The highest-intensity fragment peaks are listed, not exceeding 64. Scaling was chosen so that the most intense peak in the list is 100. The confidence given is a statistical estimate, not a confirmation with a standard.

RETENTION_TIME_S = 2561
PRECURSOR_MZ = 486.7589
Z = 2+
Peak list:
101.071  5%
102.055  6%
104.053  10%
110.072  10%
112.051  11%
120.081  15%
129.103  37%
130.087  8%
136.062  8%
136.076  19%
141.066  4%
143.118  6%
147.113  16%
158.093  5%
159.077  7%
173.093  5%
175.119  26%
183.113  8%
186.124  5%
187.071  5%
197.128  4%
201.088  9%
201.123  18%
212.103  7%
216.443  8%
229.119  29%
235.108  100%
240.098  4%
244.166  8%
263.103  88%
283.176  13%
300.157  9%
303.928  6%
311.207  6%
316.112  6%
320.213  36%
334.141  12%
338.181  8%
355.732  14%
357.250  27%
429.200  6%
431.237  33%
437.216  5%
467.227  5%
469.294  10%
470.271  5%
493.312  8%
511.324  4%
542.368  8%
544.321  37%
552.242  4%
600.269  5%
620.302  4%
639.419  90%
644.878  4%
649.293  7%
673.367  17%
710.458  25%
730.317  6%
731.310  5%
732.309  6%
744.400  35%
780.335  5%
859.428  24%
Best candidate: LDAELGAQR
Confidence in the match: 99%
Calculated mass: 971.5036 Da | Precursor mass error: -0.4 ppm | Explained intensity: 25% | Bonds covered: 6 of 8 | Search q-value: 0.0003 | Measured neutral mass: 971.503 Da
Peak assignments: {"Q immonium": 101.071, "E immonium": 102.055, "y1-NH3": 158.093, "y1": 175.119, "a2": 201.123, "b2": 229.119, "b3": 300.157, "b4": 429.200, "y4": 431.237, "y5": 544.321, "y6": 673.367, "y7": 744.400, "y8": 859.428}
Probably co-isolated: DFAPGKPLK/2 at m/z 486.78, with y1 147.113, b2 263.103, b3 334.141, y3 357.250, y5 542.368, y6 639.419, y7 710.458

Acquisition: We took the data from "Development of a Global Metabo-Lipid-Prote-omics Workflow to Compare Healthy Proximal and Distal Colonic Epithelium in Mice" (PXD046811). Sample: Mus musculus. Digestion enzyme: trypsin. The mass spectrometer used was Q Exactive HF-X, with HCD as the fragmentation method.